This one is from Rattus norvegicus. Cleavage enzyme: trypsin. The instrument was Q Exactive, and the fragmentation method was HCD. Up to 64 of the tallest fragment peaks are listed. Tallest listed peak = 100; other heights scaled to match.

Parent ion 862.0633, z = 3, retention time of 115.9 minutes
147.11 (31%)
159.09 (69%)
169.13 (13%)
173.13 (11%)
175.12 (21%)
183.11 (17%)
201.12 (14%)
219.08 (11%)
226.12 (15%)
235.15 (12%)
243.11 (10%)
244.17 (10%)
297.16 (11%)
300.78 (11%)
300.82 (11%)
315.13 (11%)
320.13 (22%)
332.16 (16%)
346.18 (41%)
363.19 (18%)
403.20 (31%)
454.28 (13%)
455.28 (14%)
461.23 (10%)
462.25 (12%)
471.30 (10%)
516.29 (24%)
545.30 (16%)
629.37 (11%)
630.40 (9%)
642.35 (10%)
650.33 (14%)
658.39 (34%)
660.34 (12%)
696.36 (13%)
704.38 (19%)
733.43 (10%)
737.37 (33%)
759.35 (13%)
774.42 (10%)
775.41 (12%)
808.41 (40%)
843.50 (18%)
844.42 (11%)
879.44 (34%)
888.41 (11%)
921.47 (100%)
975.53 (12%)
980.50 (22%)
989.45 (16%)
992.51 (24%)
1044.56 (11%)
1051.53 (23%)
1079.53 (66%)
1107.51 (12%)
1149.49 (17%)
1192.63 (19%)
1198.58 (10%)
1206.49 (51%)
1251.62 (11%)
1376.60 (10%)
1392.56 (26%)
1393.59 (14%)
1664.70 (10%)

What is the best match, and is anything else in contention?
1) DMNRLEETC(cam)GWLSAPQAYVSEK	secure

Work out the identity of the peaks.
y1 147.11, immonium W 159.09, a2 219.08, int. APQ 297.16, y3 363.19, y8++ 461.23, y4 462.25, y6 696.36, b6 759.35, b7 888.41, y8 921.47, b8 989.45, y9 992.51, y10 1079.53, y11 1192.63, b10 1206.49, b11 1392.56